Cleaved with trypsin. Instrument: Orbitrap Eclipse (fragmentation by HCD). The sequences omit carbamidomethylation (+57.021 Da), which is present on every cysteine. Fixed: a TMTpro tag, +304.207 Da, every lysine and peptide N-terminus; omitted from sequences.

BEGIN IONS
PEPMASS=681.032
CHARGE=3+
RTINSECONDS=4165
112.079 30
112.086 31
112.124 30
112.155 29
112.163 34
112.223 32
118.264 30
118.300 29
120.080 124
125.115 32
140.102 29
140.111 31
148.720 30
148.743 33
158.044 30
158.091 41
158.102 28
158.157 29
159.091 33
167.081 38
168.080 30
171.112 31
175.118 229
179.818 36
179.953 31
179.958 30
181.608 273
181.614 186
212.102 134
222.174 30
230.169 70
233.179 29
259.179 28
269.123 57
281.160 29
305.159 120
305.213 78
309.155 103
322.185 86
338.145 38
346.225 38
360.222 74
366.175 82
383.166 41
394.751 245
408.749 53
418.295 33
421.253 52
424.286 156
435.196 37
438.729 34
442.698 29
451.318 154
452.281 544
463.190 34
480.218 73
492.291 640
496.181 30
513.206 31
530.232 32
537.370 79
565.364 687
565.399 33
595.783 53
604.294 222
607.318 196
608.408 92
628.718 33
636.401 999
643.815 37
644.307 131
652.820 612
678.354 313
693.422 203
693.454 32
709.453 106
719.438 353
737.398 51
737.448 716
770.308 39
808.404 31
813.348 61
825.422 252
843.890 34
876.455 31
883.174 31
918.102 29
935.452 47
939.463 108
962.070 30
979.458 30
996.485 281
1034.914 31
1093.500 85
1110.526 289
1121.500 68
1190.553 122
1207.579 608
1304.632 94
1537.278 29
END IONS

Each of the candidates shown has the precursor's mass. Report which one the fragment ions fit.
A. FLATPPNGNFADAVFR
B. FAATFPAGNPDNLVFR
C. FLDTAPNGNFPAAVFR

Candidate A. Matched b and y ion counts: 18 for A, 4 for B and 6 for C.

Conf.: 99%
Explained peaks: immonium R-NH3 (112.086) | immonium F (120.080) | y1-NH3 (158.091) | internal AV (171.112) | y1 (175.118) | internal PN (212.102) | internal PNG (269.123) | y2-NH3 (305.159) | whole tag (305.213) | internal PPN (309.155) | y2 (322.185) | internal PPNG (366.175) | internal PNGN (383.166) | y3 (421.253) | a1 (424.286) | b1 (452.281) | internal PPNGN (480.218) | y4 (492.291) | internal PNGNF (530.232) | a2 (537.370) | b2 (565.364) | y11-NH3++ (595.783) | y11++ (604.294) | y5 (607.318) | a3 (608.408) | b3 (636.401) | y12-H2O++ (643.815) | y12-NH3++ (644.307) | y12++ (652.820) | y6 (678.354) | a4 (709.453) | b4-H2O (719.438) | b4 (737.448) | y7 (825.422) | y8 (939.463) | y9-NH3 (979.458) | y9 (996.485) | y10-NH3 (1093.500) | y10 (1110.526) | y11-NH3 (1190.553) | y11 (1207.579) | y12 (1304.632)